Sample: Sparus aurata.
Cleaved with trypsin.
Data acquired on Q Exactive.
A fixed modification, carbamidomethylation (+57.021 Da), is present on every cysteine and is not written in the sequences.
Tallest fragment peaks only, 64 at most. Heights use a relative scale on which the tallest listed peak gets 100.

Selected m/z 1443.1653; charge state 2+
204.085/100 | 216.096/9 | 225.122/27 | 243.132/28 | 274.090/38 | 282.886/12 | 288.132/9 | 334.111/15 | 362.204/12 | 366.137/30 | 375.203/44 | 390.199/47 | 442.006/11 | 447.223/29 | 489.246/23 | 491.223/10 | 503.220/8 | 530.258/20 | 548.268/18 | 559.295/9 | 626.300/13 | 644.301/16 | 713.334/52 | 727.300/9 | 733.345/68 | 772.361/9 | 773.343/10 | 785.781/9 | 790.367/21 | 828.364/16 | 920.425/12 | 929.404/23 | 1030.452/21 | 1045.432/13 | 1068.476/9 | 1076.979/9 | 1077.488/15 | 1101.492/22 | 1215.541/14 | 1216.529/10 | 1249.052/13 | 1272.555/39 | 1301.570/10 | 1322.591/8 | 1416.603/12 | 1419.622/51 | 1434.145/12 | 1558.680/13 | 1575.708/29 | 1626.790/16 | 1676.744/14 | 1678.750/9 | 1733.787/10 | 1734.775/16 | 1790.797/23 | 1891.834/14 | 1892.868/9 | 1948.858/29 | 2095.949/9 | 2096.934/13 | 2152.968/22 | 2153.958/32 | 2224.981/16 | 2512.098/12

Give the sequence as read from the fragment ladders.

Neutral mass 2884.316 Da (precursor m/z 1443.1653, 2+).

y ladder, starting at 19.018 for water plus a proton, read from the C-terminus:
y(n) 375.203: +356.185 = a gap of unknown composition
y(n) 489.246: +114.043 = N
y(n) 626.300: +137.054 = H
y(n) 713.334: +87.034 = S
y(n) 828.364: +115.030 = D
y(n) 929.404: +101.040 = T
y(n) 1030.452: +101.048 = T
y(n) 1101.492: +71.040 = A
y(n) 1215.541: +114.049 = N
y(n) 1272.555: +57.014 = G
y(n) 1419.622: +147.067 = F
y(n) 1575.708: +156.086 = a gap consistent with R, or G + V
y(n) 1676.744: +101.036 = T
y(n) 1790.797: +114.053 = a mass that would fit N, or G + G
y(n) 1891.834: +101.037 = T
y(n) 1948.858: +57.024 = G
From the last y ion to the whole peptide (MH+): 936.47 = a gap of unknown composition

With a proton (1.007) as the starting point, the b ladder from the N-terminus reads:
b2 243.132: +242.125 = a gap consistent with E + L/I, or K + N
b3 390.199: +147.067 = F
b4 447.223: +57.024 = G
b5 548.268: +101.045 = T
b7 733.345: +185.077 = a gap consistent with A + N, or G + Q
b8 790.367: +57.022 = G

The complement of y 1948.858 lies 147.11 from b 790.367: F

These steps get as far as [gap 242.125]FGT[gap 185.077]GFGT[gap 114.053]T[gap 156.086]FGNATTDSHN[gap 356.185], leaving the gaps open.

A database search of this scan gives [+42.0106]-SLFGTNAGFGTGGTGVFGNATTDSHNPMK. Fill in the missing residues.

242.125 = [+42.0106]-SL (calculated 242.127)
185.077 = NA (calculated 185.080)
114.053 = GG (calculated 114.043)
156.086 = GV (calculated 156.090)
356.185 = PMK (calculated 356.188)
Whole peptide: calculated 2884.309 Da, measured 2884.316.

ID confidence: secure
Explained peaks:
* 216.096 = internal TN
* 225.122 = b2-18
* 243.132 = b2
* 362.204 = a3
* 375.203 = y3
* 390.199 = b3
* 447.223 = b4
* 489.246 = y4
* 530.258 = b5-18
* 548.268 = b5
* 626.300 = y5
* 644.301 = b6-18
* 713.334 = y6
* 733.345 = b7
* 772.361 = b8-18
* 773.343 = b8-17
* 790.367 = b8
* 828.364 = y7
* 929.404 = y8
* 1030.452 = y9
* 1068.476 = y22-17^2+
* 1076.979 = y22^2+
* 1077.488 = b11-18
* 1101.492 = y10
* 1215.541 = y11
* 1272.555 = y12
* 1419.622 = y13
* 1434.145 = parent-18^2+
* 1558.680 = y15-17
* 1575.708 = y15
* 1676.744 = y16
* 1733.787 = y17
* 1790.797 = y18
* 1891.834 = y19
* 1948.858 = y20
* 2095.949 = y21
* 2152.968 = y22
* 2153.958 = y22 isotope